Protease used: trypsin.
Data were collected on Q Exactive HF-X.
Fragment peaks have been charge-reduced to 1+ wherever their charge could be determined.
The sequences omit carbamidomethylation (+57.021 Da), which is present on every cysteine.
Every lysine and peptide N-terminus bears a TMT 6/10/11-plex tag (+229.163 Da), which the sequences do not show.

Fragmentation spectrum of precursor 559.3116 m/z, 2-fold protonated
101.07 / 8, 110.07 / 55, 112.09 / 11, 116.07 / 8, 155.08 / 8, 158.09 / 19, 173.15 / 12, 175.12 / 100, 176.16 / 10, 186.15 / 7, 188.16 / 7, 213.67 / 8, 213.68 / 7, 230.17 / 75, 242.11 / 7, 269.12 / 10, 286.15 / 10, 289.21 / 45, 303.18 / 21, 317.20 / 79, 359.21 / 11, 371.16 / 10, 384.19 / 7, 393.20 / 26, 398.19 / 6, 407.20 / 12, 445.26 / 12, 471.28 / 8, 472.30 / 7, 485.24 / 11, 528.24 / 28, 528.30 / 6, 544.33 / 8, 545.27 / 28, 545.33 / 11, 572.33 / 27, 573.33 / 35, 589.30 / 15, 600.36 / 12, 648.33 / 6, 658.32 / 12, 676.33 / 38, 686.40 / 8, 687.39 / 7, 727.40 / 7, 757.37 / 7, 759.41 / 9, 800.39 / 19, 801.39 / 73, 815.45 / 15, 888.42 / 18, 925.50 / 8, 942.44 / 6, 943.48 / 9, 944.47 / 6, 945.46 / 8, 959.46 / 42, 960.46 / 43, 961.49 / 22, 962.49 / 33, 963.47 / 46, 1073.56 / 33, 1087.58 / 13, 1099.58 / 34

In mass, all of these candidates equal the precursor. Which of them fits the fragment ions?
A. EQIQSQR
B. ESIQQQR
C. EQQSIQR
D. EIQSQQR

(D)
Count of matched b and y ions: 6 for A, 6 for B, 5 for C and 8 for D.

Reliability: 95%
Peak identities: 101.07 -> imm Q, 112.09 -> imm R-NH3, 158.09 -> y1-NH3, 175.12 -> y1, 230.17 -> tag ion, 286.15 -> y2-NH3, 303.18 -> y2, 359.21 -> b1, 472.30 -> b2, 600.36 -> b3, 687.39 -> b4, 759.41 -> y6, 815.45 -> b5